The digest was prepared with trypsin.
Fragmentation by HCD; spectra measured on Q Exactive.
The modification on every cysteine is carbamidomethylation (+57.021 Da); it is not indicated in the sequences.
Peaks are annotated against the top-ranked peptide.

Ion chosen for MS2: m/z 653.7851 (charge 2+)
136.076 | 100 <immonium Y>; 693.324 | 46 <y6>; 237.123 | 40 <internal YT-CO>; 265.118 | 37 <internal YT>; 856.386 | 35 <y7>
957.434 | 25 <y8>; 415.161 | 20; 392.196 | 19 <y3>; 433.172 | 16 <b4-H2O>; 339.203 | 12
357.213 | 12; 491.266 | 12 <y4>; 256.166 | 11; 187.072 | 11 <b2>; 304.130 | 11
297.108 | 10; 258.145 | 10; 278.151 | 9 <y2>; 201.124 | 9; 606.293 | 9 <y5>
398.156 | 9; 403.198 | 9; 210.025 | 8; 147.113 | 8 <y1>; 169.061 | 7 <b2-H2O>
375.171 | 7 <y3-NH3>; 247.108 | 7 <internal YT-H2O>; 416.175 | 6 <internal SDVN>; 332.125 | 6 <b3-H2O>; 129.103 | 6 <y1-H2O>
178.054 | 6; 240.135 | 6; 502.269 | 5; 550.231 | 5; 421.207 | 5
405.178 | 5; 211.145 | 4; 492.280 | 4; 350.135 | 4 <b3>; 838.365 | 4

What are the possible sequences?
EGYTYSDVNMK
Conf.: secure, 99%

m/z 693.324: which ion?
m/z 693.324, ion y6, the last 6 residues (SDVNMK), charge 1+.

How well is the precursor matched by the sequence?
Since the calculated m/z is 653.7846, the error works out to +0.7 ppm.

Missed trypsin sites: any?
It has none.

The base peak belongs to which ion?
The ion observed at m/z 136.076 is immonium Y. It represents the immonium ion of tyrosine.